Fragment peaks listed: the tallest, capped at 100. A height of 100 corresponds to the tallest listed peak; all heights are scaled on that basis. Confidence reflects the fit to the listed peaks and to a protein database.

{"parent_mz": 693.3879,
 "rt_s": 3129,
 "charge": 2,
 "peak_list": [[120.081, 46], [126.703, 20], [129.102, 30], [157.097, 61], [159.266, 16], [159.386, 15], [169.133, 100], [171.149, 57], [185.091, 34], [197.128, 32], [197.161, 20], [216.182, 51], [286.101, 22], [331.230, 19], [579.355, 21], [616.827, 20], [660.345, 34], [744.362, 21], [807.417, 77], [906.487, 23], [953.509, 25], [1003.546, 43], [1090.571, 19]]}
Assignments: 331.230 y3; 660.345 y6; 807.417 y7; 906.487 y8; 1003.546 y9; 1090.571 y10; 579.355 b6; 129.102 y1-H2O; 171.149 a2; 157.097 internal-PS-CO; 169.133 internal-VP-CO; 185.091 internal-PS; 197.128 internal-VP; 120.081 F immonium
Best match: VVPSPVFAEEAIK
Est. probability: 99%
Elemental formula: C65H104N14O19
Calculated monoisotopic mass: 1384.7602 Da
Matched intensity: 74%
Backbone bonds with an ion: 6 of 12
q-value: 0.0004
Order taken from the database: V1-P3, A8-E10, A11-K13

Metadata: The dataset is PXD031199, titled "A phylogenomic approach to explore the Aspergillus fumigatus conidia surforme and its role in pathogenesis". The sample: material: conidial surface peptides (trypsin shaving); medium: potato dextrose agar. Proteins were proteolysed with trypsin. For these measurements the instrument was Q Exactive HF.